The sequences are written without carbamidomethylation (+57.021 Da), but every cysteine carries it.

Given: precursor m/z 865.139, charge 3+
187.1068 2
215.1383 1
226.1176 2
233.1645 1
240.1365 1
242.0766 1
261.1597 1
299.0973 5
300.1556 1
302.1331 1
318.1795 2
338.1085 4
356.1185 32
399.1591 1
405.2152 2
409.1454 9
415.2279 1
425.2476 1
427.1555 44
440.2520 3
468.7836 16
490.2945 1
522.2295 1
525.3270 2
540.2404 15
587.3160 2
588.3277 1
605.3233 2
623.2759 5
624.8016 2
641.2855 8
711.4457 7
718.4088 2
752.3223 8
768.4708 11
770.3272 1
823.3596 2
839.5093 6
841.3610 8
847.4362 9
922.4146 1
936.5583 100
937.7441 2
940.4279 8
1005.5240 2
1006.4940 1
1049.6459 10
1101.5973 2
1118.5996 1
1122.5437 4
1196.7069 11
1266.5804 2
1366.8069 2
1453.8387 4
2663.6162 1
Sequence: SN(-nh3)GGGALTEAVSLSGLFIPAGPIVQVR [70%]
Measured neutral mass: 2592.395 Da
Fragment ions: y9 at 936.5583, b6 at 427.1555, b5 at 356.1185, y9²⁺ at 468.7836, b7 at 540.2404, y11 at 1196.7069, y7 at 768.4708, y10 at 1049.6459, b6-H2O at 409.1454, b9-H2O at 752.3223, b8 at 641.2855, b11 at 940.4279, b10 at 841.3610, y6 at 711.4457, y8 at 839.5093, b8-H2O at 623.2759, b4 at 299.0973, b5-H2O at 338.1085, y14 at 1453.8387, b13-H2O at 1122.5437, y13 at 1366.8069, b10-H2O at 823.3596, y10²⁺ at 525.3270, VS internal at 187.1068, PAG internal at 226.1176, GLF internal at 318.1795, b15-H2O at 1266.5804, b9 at 770.3272, b3 at 242.0766, b11-H2O at 922.4146, TEA internal at 302.1331, LF internal at 261.1597, a6 at 399.1591, LF-CO internal at 233.1645, LT internal at 215.1383, b7-H2O at 522.2295, EAV internal at 300.1556

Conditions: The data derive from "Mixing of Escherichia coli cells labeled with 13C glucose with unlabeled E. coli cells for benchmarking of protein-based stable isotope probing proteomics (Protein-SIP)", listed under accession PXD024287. The sample is from Escherichia coli. Sample conditions: strain: K-12; material: cell pellet; medium: M9 minimal medium with glucose. The digesting enzyme was trypsin. Fragment spectra were generated by HCD and measured on Q Exactive Plus.